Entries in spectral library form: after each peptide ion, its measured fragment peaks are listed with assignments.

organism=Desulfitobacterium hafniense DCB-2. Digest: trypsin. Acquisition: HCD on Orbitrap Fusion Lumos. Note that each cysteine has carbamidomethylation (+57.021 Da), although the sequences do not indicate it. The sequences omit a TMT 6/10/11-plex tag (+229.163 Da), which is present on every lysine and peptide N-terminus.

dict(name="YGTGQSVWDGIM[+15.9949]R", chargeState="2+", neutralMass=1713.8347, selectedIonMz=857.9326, msms=[(100.0879, 4), (112.0880, 3, "imm(R-NH3)"), (116.0717, 3), (143.1192, 6), (158.0939, 9, "y1-NH3"), (159.0932, 14, "imm(W)"), (171.1144, 3), (175.1206, 26, "y1"), (176.1613, 3), (178.2537, 6), (186.1547, 5), (188.1614, 8), (201.1001, 4), (230.1724, 64, "tag ion"), (241.1318, 15), (258.1588, 6, "y2-CH4SO"), (285.0897, 3), (302.1165, 5), (315.2626, 3), (343.2578, 4), (359.1385, 8, "int. WDG"), (365.2425, 17, "a1"), (376.2797, 3), (393.2370, 14, "b1"), (403.2099, 4), (411.2391, 4), (428.2658, 100, "y4-CH4SO"), (450.2596, 10, "b2"), (488.3446, 3), (492.2647, 4, "y4"), (523.3130, 6, "a3"), (526.2668, 3), (543.2940, 4, "y5-CH4SO"), (551.3082, 10, "b3"), (608.3300, 9, "b4"), (625.3568, 6), (708.3950, 10, "a5"), (729.3740, 6, "y6-CH4SO"), (736.3896, 23, "b5"), (795.4272, 11, "a6"), (797.9017, 6), (805.4120, 11, "b6-H2O"), (823.4221, 36, "b6"), (825.9332, 26, "prec-CH4SO²⁺"), (828.4431, 4, "y7-CH4SO"), (876.4835, 3), (894.4965, 16, "a7"), (904.4815, 7, "b7-H2O"), (915.4763, 4, "y8-CH4SO"), (922.4916, 20, "b7"), (1080.5767, 5, "a8"), (1100.5575, 7, "y10-CH4SO"), (1108.5720, 5, "b8"), (1201.6056, 3, "y11-CH4SO"), (1223.5996, 21, "b9"), (1258.6267, 13, "y12-CH4SO"), (1280.6211, 11, "b10"), (1365.7108, 6), (1421.6896, 7), (1475.7094, 4), (1492.7281, 13), (1493.7280, 15), (1495.7371, 7), (1496.7369, 11)])
Reliability: 99%

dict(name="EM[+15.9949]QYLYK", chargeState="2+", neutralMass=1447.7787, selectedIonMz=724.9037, msms=[(136.0768, 3, "imm(Y)"), (173.1510, 3), (176.1611, 2), (186.1545, 3), (188.1612, 4), (212.1048, 3), (230.1721, 44, "tag ion"), (230.1788, 2), (273.2149, 7), (331.2212, 23, "a1"), (359.2165, 23, "b1"), (375.1698, 4), (376.2797, 22, "y1"), (414.2594, 3), (416.2386, 2), (442.2547, 10, "b2-CH4SO"), (459.2813, 4), (506.2536, 3, "b2"), (516.3035, 5), (539.3448, 26, "y2"), (542.3195, 8), (570.3147, 24, "b3-CH4SO"), (593.3559, 6), (606.3185, 2, "a3"), (608.3307, 5), (622.3466, 3), (634.3138, 3, "b3"), (649.8859, 14), (650.3787, 20), (652.4301, 18, "y3"), (679.3685, 4), (683.8995, 2), (684.3926, 3), (692.9047, 100, "prec-CH4SO²⁺"), (705.3844, 15), (707.4370, 2), (717.3924, 6), (733.3796, 29, "b4-CH4SO"), (756.4207, 2), (769.3843, 2, "a4"), (797.3785, 5, "b4"), (815.4952, 15, "y4"), (818.4698, 7), (846.4647, 24, "b5-CH4SO"), (884.5165, 2), (910.4639, 3, "b5"), (926.5284, 5, "y5-NH3"), (943.5547, 8, "y5"), (955.5189, 2), (981.5345, 4), (1009.5302, 10, "b6-CH4SO"), (1026.5923, 15, "y6-CH4SO"), (1027.5398, 3), (1069.5991, 3), (1141.6281, 3), (1144.6364, 2), (1155.6366, 7), (1209.6531, 3), (1212.6617, 2), (1226.6761, 23), (1227.6736, 25), (1229.6831, 17), (1230.6814, 20), (1291.6738, 2)])
Reliability: 99%

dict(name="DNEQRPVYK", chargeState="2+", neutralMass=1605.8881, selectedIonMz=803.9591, msms=[(155.1273, 7), (158.1374, 7), (178.2529, 45), (197.1302, 7, "int. PV"), (230.1718, 67, "tag ion"), (268.1424, 9), (273.2147, 7), (345.1998, 26, "b1"), (376.2790, 31, "y1"), (459.2438, 16, "b2"), (510.3182, 27, "y6²⁺"), (528.2559, 10, "int. NEQR"), (539.3440, 33, "y2"), (560.2929, 13, "a3"), (577.3375, 6), (588.2885, 31, "b3"), (602.3258, 9), (605.3149, 6), (623.3486, 7, "y8-NH3²⁺"), (625.3278, 26), (631.8615, 71, "y8²⁺"), (680.8620, 6), (688.3545, 8, "a4"), (715.3630, 7), (716.3477, 23, "b4"), (733.3746, 15), (735.4665, 99, "y4"), (773.9401, 12), (786.9297, 9), (794.9528, 8, "prec-H2O²⁺"), (795.4446, 82, "prec-NH3²⁺"), (812.4155, 12), (827.4283, 12), (830.4279, 36), (844.4536, 7, "a5"), (855.4228, 41, "b5-NH3"), (861.5015, 11), (872.4493, 26, "b5"), (874.5419, 14, "y5-NH3"), (905.4543, 12), (1002.6040, 10, "y6-NH3"), (1019.6269, 16, "y6"), (1023.5493, 7), (1040.5759, 10), (1051.5430, 12, "b7-NH3"), (1088.5612, 10), (1104.5854, 20), (1105.5863, 25), (1107.5985, 10), (1108.5950, 20), (1186.6161, 6), (1203.6390, 11, "a8"), (1231.6387, 8, "b8"), (1232.6177, 6), (1249.6477, 29), (1262.7146, 29, "y8"), (1377.7405, 18), (1388.7482, 6), (1414.7301, 8), (1431.7557, 39), (1434.7638, 26), (1448.7825, 100), (1451.7891, 56), (1452.7869, 86)])
Reliability: 99%

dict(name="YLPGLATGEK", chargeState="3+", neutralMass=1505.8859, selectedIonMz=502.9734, msms=[(100.0766, 1), (102.0559, 1, "imm(E)"), (120.0819, 2), (136.0770, 3, "imm(Y)"), (141.0672, 3, "int. TG-H2O"), (145.0985, 3, "int. AT-CO"), (155.0830, 4, "int. PG"), (159.0779, 5, "int. TG"), (169.0624, 2, "int. GE-H2O"), (173.0937, 3, "int. AT"), (173.1512, 1), (175.1206, 1), (176.1613, 2), (187.0731, 2, "int. GE"), (188.1614, 1), (212.1049, 2), (230.1724, 25, "tag ion"), (240.1730, 1), (244.1600, 3, "y2-H2O²⁺"), (268.1682, 3, "int. LPG"), (358.7144, 3, "y5-H2O²⁺"), (365.2424, 8, "a1"), (376.2797, 40, "y1"), (392.2538, 1), (393.2377, 34, "b1"), (402.2599, 2), (416.2580, 1), (443.2433, 2), (473.3333, 2), (475.2958, 3), (478.3278, 8, "a2"), (487.3128, 5, "y2-H2O"), (491.3049, 2), (505.3234, 25, "y2"), (506.3231, 66, "b2"), (544.3349, 3, "y3-H2O"), (562.3456, 51, "y3"), (603.3766, 4, "b3"), (619.3679, 1), (632.4033, 6, "a4"), (645.3837, 3, "y4-H2O"), (655.3680, 2), (659.3965, 2), (660.3984, 100, "b4"), (663.3943, 24, "y4"), (673.3788, 5), (716.4211, 10, "y5-H2O"), (734.4321, 8, "y5"), (745.4884, 20, "a5"), (773.4835, 28, "b5"), (816.5256, 1, "a6"), (844.5212, 7, "b6"), (886.5281, 2, "y7-H2O")])
Reliability: 99%

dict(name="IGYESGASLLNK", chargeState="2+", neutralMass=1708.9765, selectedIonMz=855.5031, msms=[(120.0819, 3), (136.0768, 4, "imm(Y)"), (173.1299, 4), (173.1513, 5), (173.7744, 3), (175.0887, 3), (178.2474, 5), (178.2536, 69), (179.3381, 3), (186.1547, 7), (188.1613, 7), (199.1095, 4), (227.1045, 4), (229.1688, 3), (230.1723, 100, "tag ion"), (287.1945, 5), (290.3394, 3), (290.6950, 3), (296.0083, 4), (315.2625, 12, "a1"), (329.2410, 4), (343.2579, 16, "b1"), (346.2321, 7), (370.3334, 4), (374.2278, 8), (376.2799, 25, "y1"), (393.2365, 6), (400.2786, 8, "b2"), (416.2748, 3), (464.2752, 6), (473.3323, 5), (475.3494, 7), (490.3245, 12, "y2"), (511.3036, 4), (535.3505, 10, "a3"), (550.2742, 4), (563.3446, 7, "b3"), (572.3278, 6), (581.7557, 4), (600.3232, 7), (603.4094, 9, "y3"), (613.1650, 4), (664.3940, 6, "a4"), (692.3904, 9, "b4"), (717.0708, 4), (735.3953, 5), (763.3912, 8), (803.5280, 6, "y5"), (822.4188, 4), (879.4824, 8, "a7"), (907.4813, 9, "b7"), (931.5837, 5, "y7"), (965.4642, 6), (994.5137, 16, "b8"), (1018.6179, 7, "y8"), (1079.5990, 6, "a9"), (1089.5886, 6, "b9-H2O"), (1107.5911, 9, "b9"), (1136.5721, 5), (1220.6865, 9, "b10"), (1310.7324, 4, "y10"), (1367.7498, 10, "y11"), (1551.8682, 7), (1554.8695, 4)])
Reliability: 99%